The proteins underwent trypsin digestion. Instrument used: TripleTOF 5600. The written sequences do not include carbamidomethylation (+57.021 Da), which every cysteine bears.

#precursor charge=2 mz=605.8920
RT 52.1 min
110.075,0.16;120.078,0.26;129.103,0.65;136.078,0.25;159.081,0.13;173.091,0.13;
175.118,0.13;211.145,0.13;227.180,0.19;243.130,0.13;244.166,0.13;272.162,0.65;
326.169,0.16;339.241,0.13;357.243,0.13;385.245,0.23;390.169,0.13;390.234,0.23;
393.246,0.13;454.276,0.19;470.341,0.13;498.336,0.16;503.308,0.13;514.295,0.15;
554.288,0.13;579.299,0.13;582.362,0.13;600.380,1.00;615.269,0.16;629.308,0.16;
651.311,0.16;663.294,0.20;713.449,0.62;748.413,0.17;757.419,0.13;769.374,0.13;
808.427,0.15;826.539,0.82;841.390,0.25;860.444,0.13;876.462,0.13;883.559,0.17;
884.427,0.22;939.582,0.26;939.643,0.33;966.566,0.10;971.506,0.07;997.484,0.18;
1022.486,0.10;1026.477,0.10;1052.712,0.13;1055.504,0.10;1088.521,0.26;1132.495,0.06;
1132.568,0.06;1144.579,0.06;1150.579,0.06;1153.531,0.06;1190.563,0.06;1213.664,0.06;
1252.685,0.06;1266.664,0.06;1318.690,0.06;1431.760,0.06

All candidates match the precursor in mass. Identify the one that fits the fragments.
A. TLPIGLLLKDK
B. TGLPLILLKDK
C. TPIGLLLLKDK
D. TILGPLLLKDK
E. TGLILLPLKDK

E: TGLILLPLKDK.

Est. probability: 99%
Explained peaks: 600.380 = y5, 826.539 = y7, 272.162 = b3, 129.103 = y1-18, 713.449 = y6, 390.234 = y3, 385.245 = b4, 498.336 = b5, 244.166 = a3, 339.241 = int. PLK, 582.362 = y5-18, 1052.712 = y9